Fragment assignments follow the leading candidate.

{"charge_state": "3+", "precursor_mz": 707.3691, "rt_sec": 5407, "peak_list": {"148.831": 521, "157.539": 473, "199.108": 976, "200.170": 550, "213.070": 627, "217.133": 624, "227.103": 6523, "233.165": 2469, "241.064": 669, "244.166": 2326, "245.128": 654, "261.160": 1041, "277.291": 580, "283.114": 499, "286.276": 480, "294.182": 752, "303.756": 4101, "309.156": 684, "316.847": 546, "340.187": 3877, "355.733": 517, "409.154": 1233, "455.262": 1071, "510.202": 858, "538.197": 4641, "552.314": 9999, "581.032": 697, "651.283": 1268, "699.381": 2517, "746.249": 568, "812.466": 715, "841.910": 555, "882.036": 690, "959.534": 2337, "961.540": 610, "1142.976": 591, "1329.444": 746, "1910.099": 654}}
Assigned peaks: 244.166 is y2 +PK | 455.262 is y4 +PN | 552.314 is y5 +P | 699.381 is y6 +F | 812.466 is y7 +I | 959.534 is y8 +F | 241.064 is b2 +C[+39.9949]P | 409.154 is b4 +AP | 538.197 is b5 +E | 651.283 is b6 +L | 213.070 is a2 | 510.202 is a5 | 199.108 is internal PE-CO | 217.133 is internal FP-CO | 227.103 is internal PE | 233.165 is internal FI-CO | 245.128 is internal FP | 261.160 is internal FI | 309.156 is internal PPN | 340.187 is internal PEL
ID: C[+39.9949]PAPELLGGPSVFIFPPNPK - 70% / none of these - 30%

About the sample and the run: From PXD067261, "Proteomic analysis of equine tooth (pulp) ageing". Taxon: Equus caballus. Sample conditions: material: dental pulp of cheek tooth; extract: guanidine hydrochloride extract. Protease used: trypsin. Measured on Q Exactive HF.